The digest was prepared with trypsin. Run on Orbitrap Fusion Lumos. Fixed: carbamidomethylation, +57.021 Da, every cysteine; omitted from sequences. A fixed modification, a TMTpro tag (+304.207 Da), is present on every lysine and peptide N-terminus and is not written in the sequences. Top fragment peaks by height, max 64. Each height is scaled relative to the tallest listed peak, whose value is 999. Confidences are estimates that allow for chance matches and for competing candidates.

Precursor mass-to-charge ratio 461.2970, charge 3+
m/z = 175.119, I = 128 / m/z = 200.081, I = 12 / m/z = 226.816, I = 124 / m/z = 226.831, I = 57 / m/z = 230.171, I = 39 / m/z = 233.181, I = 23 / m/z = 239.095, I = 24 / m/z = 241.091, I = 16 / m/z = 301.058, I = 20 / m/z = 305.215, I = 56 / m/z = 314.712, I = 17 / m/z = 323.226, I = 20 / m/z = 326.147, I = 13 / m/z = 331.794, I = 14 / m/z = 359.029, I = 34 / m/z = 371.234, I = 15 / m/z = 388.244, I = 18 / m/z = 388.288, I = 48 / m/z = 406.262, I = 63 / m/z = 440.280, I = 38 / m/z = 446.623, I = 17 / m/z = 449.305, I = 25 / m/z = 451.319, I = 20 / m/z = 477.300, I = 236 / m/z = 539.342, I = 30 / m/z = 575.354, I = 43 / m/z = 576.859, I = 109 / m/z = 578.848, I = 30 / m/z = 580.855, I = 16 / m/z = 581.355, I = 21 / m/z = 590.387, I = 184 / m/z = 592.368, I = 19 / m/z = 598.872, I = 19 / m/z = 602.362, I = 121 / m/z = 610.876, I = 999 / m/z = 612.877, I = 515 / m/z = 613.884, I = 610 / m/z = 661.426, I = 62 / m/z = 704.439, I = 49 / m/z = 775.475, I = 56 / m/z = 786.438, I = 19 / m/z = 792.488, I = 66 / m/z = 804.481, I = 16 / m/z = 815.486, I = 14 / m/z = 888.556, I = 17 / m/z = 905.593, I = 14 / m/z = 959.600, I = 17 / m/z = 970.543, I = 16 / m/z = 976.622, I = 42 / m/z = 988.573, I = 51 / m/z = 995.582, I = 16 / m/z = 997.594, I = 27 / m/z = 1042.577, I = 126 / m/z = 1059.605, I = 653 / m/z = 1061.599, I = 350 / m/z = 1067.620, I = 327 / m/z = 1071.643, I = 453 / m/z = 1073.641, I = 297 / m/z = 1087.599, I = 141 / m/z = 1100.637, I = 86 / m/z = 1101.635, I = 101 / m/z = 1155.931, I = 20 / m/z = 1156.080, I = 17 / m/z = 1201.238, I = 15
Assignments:
175.119 → y1
792.488 → y4
905.593 → y5
976.622 → y6
406.262 → b1
477.300 → b2
590.387 → b3
661.426 → b4
775.475 → b5
704.439 → y3-NH3
388.244 → y4-NH3^2
888.556 → y5-NH3
959.600 → y6-NH3
449.305 → a2
305.215 → cleaved tag
Interpretation: TALANKR
Confidence in the match: 0.90
Other possibilities: n/a
Calculated mass: 1380.8698 Da
Precursor mass error: -0.5 ppm
Explained intensity: 15%
Bonds covered: 6 of 6
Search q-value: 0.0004